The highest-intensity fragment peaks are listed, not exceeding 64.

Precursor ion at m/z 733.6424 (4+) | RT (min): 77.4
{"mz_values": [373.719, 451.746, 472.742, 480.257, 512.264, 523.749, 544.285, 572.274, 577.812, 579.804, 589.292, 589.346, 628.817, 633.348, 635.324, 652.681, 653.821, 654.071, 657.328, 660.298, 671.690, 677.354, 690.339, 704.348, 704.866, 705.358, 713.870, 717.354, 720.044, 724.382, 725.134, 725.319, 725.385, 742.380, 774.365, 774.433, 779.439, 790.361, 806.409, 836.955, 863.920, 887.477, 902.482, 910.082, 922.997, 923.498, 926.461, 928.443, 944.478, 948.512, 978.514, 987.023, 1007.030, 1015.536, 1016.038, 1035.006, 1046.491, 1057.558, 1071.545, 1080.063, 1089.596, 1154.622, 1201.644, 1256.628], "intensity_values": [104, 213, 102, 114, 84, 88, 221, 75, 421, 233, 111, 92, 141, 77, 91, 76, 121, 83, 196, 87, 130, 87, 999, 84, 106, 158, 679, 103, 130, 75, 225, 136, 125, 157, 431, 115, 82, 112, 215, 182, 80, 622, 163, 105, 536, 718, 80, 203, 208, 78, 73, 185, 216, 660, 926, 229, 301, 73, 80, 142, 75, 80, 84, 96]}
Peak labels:
b9++ 451.746
b10++ 480.257
b11++ 544.285
b12++ 579.804
b5 589.346
y18+++ 677.354
y19+++ 720.044
b8 774.433
y13++ 779.439
y14++ 836.955
y15++ 887.477
b9 902.482
y16++ 922.997
y16++ isotope 923.498
y17-NH3++ 978.514
y17++ 987.023
y18-NH3++ 1007.030
y18++ 1015.536
y18++ isotope 1016.038
Best candidate: IHQPLGGAQGQATDIEIQANEILHHKL (prob. 90%)
Mods: none; Calculated mass: 2930.5363 Da; Precursor error: +1.4 ppm; Explained intensity: 43%; Bonds covered: 8 of 26; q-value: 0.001; Taxon: Chlamydomonas reinhardtii; Neutral mass: 2930.540 Da; Residues the ladder does not order: I1-L5, G6-A8, I15-L27

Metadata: Material from Chlamydomonas reinhardtii was analysed. Conditions of this sample: run type: fraction series; strain: UTEX 90; material: whole-cell native extract; treatment: DSSO crosslinking (0.5 mM, 1 hour); extract: size exclusion chromatography fraction of native extract; fraction: SEC fraction 16. Digestion protease: chymotrypsin. Precursors were fragmented using CID; instrument: Orbitrap Fusion Lumos.